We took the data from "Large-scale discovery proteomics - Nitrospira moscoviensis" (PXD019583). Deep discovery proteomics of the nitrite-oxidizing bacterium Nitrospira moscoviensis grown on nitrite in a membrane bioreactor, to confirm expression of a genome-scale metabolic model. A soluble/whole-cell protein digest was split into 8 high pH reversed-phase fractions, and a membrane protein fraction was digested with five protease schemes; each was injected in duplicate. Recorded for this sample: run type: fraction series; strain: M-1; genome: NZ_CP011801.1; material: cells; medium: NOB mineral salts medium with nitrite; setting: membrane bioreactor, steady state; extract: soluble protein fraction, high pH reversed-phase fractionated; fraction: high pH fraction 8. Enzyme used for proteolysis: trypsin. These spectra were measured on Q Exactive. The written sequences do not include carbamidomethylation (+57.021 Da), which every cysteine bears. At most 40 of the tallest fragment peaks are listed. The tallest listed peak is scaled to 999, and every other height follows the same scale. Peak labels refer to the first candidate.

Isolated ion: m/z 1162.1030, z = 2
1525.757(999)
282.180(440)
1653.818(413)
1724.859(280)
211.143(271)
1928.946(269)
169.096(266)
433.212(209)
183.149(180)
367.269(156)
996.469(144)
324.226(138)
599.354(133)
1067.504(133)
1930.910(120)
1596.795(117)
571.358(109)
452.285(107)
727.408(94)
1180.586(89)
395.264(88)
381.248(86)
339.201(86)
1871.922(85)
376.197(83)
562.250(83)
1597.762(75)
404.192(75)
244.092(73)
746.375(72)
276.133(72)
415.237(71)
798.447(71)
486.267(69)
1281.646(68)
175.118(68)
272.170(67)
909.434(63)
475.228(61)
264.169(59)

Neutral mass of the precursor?
First m/z − 1.00728, then × 2: 2322.191 Da.

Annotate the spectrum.
175.12  y1
376.20  y4
433.21  y5
562.25  y6
746.38  y8
909.43  y9
996.47  y10
1067.50  y11
1180.59  y12
1281.65  y13
1525.76  y15
1596.80  y16
1653.82  y17
1724.86  y18
1871.92  y19
1928.95  y20
169.10  b2
282.18  b3
395.26  b4
452.29  b5
599.35  b6
727.41  b8
798.45  b9
264.17  b3-H2O
367.27  a4
571.36  a6
183.15  int. PL-CO
211.14  int. PL
244.09  int. EGG
276.13  int. GFA
324.23  int. PLI
381.25  int. PLIG

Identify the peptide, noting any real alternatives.
APLIGFAGAPFTLASYAIEGGGSR [near certain]

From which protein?
Uroporphyrinogen decarboxylase (hemE, A0A0K2G989), residues 133 to 156.

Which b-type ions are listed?
b2, b3, b4, b5, b6, b8 and b9.

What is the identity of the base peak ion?
m/z 1525.757 is assigned as y15, that is, the last 15 residues (PFTLASYAIEGGGSR), charge 1+.